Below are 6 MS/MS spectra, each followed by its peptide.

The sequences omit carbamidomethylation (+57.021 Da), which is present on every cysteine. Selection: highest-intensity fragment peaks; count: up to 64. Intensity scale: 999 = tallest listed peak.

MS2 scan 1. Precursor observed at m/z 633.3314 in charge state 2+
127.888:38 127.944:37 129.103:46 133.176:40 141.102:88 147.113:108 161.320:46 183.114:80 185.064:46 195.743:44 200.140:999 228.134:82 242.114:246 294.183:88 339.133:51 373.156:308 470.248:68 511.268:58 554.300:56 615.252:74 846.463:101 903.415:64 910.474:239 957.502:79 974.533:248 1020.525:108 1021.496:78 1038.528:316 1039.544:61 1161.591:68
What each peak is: 200.14 -> a2; 1038.53 -> y8; 974.53 -> y8-CH4SO; 910.47 -> y7; 147.11 -> y1; 1020.53 -> y8-H2O; 294.18 -> y2; 228.13 -> b2; 1021.50 -> y8-NH3; 554.30 -> y4; 129.10 -> y1-H2O
Match: NIQNELM[Oxidation]IFK, 99%
Modified residues: oxidation on M7
Calculated mass: 1264.6486 Da

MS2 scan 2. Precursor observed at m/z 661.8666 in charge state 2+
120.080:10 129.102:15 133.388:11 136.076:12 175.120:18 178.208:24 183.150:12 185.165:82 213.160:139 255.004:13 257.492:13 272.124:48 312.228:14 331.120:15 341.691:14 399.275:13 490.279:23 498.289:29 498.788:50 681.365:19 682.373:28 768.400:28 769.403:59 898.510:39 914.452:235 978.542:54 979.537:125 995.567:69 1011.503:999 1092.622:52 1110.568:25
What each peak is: 1011.50 -> y10; 914.45 -> y9; 213.16 -> b2; 185.17 -> a2; 1110.57 -> y11; 175.12 -> y1; 312.23 -> b3
Match: VIVPPAACAAPTR, 90%
Modified residues: only the fixed ones
Calculated mass: 1321.7176 Da

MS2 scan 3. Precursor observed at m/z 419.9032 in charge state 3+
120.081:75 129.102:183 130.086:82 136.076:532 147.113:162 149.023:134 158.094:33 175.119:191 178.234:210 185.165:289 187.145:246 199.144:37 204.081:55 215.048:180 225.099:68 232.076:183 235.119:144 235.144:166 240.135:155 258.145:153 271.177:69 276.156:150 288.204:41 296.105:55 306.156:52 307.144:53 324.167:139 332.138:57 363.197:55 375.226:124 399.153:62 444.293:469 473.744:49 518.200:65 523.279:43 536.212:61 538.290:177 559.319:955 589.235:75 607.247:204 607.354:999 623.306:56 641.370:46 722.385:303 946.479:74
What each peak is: 559.32 -> y5; 136.08 -> imm. Y; 722.39 -> y6; 185.17 -> a2; 175.12 -> y1; 324.17 -> int. VSH; 946.48 -> y8; 363.20 -> y3; 306.16 -> int. VSH-H2O; 473.74 -> y8²⁺; 523.28 -> y9²⁺; 158.09 -> y1-NH3
Match: IVVSHYPVTSR, 99%
Modified residues: none
Calculated mass: 1256.6877 Da

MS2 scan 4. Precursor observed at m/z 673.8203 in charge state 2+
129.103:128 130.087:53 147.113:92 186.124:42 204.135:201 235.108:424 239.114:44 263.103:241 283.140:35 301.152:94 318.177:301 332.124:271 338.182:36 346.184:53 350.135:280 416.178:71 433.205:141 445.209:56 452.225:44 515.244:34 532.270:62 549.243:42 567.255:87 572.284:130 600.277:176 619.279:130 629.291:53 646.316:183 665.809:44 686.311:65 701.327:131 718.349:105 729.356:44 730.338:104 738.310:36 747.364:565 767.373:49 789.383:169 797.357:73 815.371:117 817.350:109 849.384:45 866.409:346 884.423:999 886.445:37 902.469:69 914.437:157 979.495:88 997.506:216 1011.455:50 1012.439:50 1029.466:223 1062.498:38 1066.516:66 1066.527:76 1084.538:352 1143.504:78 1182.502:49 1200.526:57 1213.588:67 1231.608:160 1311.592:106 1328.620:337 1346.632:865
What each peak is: 884.42 -> y8; 1346.63 -> parent; 747.36 -> y7; 235.11 -> a2; 1084.54 -> y10; 866.41 -> y8-H2O; 318.18 -> y3; 350.14 -> b3; 332.12 -> b3-H2O; 263.10 -> b2; 1029.47 -> b9; 997.51 -> y9; 204.14 -> y2; 646.32 -> y6; 600.28 -> b5; 1231.61 -> y11; 914.44 -> b8; 433.21 -> y4; 701.33 -> b6; 572.28 -> a5; 129.10 -> y1-H2O; 815.37 -> b7; 730.34 -> y7-NH3; 301.15 -> y3-NH3; 147.11 -> y1; 979.50 -> y9-H2O; 1143.50 -> b10; 1066.53 -> y10-H2O; 797.36 -> b7-H2O; 416.18 -> y4-NH3; 1213.59 -> y11-H2O; 532.27 -> y5; 1200.53 -> b11; 445.21 -> b4-H2O; 629.29 -> y6-NH3; 130.09 -> y1-NH3; 1012.44 -> b9-NH3; 1011.46 -> b9-H2O; 729.36 -> y7-H2O; 239.11 -> int. HT; 452.23 -> int. HTNV; 186.12 -> y2-H2O; 886.45 -> a8; 338.18 -> int. SLH
Match: DFSLHTNVDNGK, 99%
Modified residues: none
Calculated mass: 1345.6262 Da

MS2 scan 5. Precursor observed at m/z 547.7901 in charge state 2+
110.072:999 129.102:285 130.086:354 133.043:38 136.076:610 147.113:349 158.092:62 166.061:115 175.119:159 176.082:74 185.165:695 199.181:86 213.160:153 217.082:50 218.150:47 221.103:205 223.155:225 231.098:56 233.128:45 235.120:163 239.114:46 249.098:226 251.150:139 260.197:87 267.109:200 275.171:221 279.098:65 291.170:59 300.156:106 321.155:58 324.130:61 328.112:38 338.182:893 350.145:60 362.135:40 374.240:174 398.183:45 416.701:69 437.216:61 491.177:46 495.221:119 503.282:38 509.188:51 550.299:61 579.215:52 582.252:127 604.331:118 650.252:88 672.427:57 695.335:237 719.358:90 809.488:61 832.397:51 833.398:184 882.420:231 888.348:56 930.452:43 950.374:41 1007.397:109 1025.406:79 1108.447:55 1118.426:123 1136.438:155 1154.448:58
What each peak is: 185.17 -> a2; 136.08 -> imm. Y; 130.09 -> y1-NH3; 147.11 -> y1; 129.10 -> y1-H2O; 882.42 -> y8; 275.17 -> y3; 374.24 -> y4; 213.16 -> b2; 604.33 -> y6; 719.36 -> y7; 509.19 -> int. YDTE; 218.15 -> y2; 930.45 -> b9-H2O; 503.28 -> y5
Match: IVYDTEVGAK, 99%
Modified residues: none
Calculated mass: 1093.5655 Da

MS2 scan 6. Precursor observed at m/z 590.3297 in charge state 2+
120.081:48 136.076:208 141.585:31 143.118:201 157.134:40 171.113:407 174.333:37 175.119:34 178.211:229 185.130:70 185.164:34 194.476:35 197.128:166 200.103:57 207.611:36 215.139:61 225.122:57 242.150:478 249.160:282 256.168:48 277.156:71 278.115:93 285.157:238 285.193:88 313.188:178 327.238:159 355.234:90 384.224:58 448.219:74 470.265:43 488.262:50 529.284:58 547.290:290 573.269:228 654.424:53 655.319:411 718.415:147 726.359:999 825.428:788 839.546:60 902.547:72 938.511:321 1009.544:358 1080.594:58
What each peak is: 726.36 -> y6; 825.43 -> y7; 242.15 -> b3; 655.32 -> y5; 171.11 -> b2; 1009.54 -> y9; 938.51 -> y8; 143.12 -> a2; 327.24 -> a4; 355.23 -> b4; 185.13 -> int. AL; 1080.59 -> y10; 120.08 -> imm. F; 256.17 -> int. AAL; 157.13 -> int. AL-CO; 175.12 -> y1
Match: VAALVAGEFFR, 99%
Modified residues: none
Calculated mass: 1178.6448 Da

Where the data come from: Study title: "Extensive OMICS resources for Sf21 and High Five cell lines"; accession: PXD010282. Organisms in this study: Spodoptera frugiperda and Trichoplusia ni. Proteins were subjected to digestion with trypsin. Fragment peaks have been charge-reduced to 1+ wherever their charge could be determined.